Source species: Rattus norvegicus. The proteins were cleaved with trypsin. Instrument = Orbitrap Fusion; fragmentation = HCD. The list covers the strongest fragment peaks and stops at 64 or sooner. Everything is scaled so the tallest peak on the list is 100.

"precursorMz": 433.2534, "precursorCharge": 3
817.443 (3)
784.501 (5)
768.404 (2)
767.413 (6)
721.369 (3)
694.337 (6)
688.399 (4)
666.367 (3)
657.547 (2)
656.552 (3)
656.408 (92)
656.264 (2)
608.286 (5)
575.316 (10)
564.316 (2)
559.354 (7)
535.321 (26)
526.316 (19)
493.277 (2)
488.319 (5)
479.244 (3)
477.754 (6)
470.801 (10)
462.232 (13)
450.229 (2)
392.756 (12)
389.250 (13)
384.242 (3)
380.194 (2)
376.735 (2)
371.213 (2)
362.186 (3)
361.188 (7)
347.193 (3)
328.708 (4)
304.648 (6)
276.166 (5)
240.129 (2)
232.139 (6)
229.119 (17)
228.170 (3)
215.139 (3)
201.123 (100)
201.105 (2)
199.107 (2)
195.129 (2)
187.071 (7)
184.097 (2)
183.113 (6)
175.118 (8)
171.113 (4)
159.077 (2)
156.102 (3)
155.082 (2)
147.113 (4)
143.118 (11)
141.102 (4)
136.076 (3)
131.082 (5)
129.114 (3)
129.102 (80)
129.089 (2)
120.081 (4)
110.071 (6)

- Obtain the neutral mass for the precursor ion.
  1296.738 Da, which is the difference m/z − 1.00728 multiplied by 3.

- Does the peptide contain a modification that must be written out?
  No reportable modification.

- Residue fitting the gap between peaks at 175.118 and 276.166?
  Peak-to-peak difference 101.048; matches threonine (T), residue mass 101.048.

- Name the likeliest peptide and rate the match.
  DLEGVKPAVLTR [0.99]

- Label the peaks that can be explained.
  201.123 -> a2; 656.408 -> y6; 535.321 -> y10^2+; 526.316 -> y10-18^2+; 229.119 -> b2; 389.250 -> y3; 392.756 -> y7^2+; 143.118 -> internal-AV-28; 470.801 -> y9^2+; 175.118 -> y1; 559.354 -> y5; 187.071 -> internal-EG; 276.166 -> y2; 784.501 -> y7; 488.319 -> y4; 171.113 -> internal-AV; 328.708 -> y6^2+; 215.139 -> internal-LT; 384.242 -> y7-17^2+; 228.170 -> internal-VK; 129.114 -> R immonium; 195.129 -> y3^2+; 159.077 -> internal-EG-28

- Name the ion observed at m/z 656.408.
  m/z 656.408 = y6; the last 6 residues (PAVLTR), charge 1+.

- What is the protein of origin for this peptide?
  Band 3 anion transport protein (Slc4a1, P23562), residues 183 to 194; it is shared, with other genes numbering 1.

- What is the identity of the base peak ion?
  m/z: 201.123 | Ion: a2 | Description: the first 2 residues (DL), charge 1+, minus CO

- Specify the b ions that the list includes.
  b2.